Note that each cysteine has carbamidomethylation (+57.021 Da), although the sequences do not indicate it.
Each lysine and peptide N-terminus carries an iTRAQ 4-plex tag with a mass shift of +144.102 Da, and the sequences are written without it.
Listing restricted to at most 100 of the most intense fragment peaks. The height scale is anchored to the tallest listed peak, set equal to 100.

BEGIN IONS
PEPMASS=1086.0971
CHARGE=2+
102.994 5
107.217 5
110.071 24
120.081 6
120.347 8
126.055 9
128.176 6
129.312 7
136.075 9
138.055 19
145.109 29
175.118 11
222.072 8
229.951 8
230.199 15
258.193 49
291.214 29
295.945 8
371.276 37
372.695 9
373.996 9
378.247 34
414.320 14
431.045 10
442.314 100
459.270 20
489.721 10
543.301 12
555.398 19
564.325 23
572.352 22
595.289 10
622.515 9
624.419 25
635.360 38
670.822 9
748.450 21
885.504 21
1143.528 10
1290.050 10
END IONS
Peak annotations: 291.21 -> y1, 378.25 -> y2, 564.33 -> y3, 635.36 -> y4, 748.45 -> y5, 885.50 -> y6, 258.19 -> b1, 371.28 -> b2, 442.31 -> b3, 555.40 -> b4, 624.42 -> b5-H2O, 230.20 -> a1, 414.32 -> a3, 110.07 -> Imm-H, 145.11 -> whole tag
Ranked matches:
  LIALSVDSVEDHLAWSK, very strong
Theoretical neutral mass: 2170.1878 Da
Precursor mass error: -3.7 ppm
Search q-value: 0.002
Protein's organism: Mus musculus
Residues whose order the peaks leave open: S5-D11

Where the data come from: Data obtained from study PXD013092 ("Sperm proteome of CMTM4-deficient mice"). Sample: Mus musculus. Sample conditions: material: sperm; itraq mix: Cmtm4 knockout and wild type. Proteolytic enzyme: trypsin. The experiment used Q Exactive as its mass spectrometer.